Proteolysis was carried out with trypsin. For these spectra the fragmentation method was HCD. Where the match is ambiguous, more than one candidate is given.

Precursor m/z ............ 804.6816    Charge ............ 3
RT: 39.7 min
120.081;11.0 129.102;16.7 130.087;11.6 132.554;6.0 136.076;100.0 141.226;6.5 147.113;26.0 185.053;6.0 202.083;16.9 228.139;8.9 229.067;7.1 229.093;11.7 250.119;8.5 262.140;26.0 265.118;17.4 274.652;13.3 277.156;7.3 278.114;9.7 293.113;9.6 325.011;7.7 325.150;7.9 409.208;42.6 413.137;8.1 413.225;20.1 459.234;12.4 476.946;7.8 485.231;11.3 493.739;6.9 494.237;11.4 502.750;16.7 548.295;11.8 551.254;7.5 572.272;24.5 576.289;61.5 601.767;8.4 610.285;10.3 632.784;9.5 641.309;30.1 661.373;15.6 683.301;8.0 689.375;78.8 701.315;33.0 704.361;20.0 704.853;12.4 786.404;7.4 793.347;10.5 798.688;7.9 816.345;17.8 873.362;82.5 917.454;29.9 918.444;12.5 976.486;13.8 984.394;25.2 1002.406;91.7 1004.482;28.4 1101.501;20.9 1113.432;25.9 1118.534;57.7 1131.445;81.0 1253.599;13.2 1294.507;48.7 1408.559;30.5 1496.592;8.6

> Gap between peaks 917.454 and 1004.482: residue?
The distance between the peaks is 87.028, which fits the residue mass of serine (S), 87.032.

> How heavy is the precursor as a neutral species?
The m/z less the proton mass (1.00728), all multiplied by 3, is 2411.023 Da.

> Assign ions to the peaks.
120.081 F immonium | 129.102 y1-H2O | 130.087 y1-NH3 | 136.076 Y immonium | 147.113 y1 | 202.083 int. NS | 229.093 int. NN | 250.119 int. NY-CO | 262.140 y2 | 265.118 int. YE-CO | 277.156 int. YL | 278.114 int. NY | 293.113 int. YE | 409.208 y3 | 413.225 b4 | 459.234 b8++ | 493.739 b9-H2O++ | 494.237 b9-NH3++ | 502.750 b9++ | 548.295 a5 | 551.254 b10-NH3++ | 572.272 y4 | 576.289 b5 | 632.784 b11-NH3++ | 641.309 b11++ | 683.301 y5-H2O | 689.375 b6 | 701.315 y5 | 798.688 p-H2O+++ | 816.345 y6 | 873.362 y7 | 917.454 b8 | 984.394 y8-H2O | 1002.406 y8 | 1004.482 b9 | 1101.501 b10-NH3 | 1113.432 y9-H2O | 1118.534 b10 | 1131.445 y9 | 1294.507 y10 | 1408.559 y11

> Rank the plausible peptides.
ARNAYLNNSNYEEGDEYFDK (99%)

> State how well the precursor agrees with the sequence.
Error in ppm: -3.0 (calculated m/z 804.6840).

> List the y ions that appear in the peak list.
y1, y2, y3, y4, y5, y6, y7, y8, y9, y10 and y11.